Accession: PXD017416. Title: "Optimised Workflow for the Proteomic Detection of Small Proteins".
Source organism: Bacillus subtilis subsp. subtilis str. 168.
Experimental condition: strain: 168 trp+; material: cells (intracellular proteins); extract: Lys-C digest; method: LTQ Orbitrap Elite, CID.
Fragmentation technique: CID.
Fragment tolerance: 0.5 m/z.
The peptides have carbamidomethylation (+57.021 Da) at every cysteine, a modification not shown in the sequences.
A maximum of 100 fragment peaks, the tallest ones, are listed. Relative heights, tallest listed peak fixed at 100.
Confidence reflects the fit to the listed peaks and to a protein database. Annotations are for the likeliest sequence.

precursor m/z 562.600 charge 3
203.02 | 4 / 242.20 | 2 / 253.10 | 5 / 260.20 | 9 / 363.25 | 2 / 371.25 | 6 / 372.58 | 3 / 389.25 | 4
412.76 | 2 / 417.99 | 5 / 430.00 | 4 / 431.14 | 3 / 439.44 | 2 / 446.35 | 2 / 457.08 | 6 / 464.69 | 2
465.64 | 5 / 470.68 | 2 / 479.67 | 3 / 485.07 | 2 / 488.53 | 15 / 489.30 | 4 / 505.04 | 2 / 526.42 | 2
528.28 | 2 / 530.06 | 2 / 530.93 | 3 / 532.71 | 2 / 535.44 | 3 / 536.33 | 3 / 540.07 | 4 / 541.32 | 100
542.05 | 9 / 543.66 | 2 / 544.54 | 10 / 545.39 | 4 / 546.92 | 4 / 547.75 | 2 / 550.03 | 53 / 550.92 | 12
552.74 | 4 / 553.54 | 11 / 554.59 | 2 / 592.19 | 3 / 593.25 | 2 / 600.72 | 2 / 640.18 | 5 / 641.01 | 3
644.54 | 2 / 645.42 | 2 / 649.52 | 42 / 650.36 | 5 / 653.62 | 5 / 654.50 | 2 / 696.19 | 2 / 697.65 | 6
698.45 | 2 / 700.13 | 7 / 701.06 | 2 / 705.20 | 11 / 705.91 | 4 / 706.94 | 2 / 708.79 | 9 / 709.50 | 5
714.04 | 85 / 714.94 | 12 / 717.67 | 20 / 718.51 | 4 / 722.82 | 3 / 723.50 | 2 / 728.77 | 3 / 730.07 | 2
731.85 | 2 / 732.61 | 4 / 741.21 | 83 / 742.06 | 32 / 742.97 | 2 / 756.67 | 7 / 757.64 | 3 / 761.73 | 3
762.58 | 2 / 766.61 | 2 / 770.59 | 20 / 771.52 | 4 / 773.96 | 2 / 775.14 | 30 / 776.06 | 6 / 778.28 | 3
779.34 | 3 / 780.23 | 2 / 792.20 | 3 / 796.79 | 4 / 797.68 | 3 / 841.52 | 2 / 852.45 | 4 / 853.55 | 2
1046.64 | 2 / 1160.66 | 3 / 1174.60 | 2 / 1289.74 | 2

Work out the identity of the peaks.
260.20 is y2 | 389.25 is y3 | 717.67 is y12++ | 775.14 is y13++ | 253.10 is b2 | 852.45 is b7 | 649.52 is b11++ | 714.04 is b12++ | 770.59 is b13++ | 371.25 is y3-H2O | 705.20 is b12-H2O++ or b12-NH3++ | 708.79 is y12-NH3++ or y12-H2O++ | 853.55 is b7 iso1

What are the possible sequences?
1) HDQGLWDRSSDELK (99%)

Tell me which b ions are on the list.
b2, b7, b11, b12 and b13.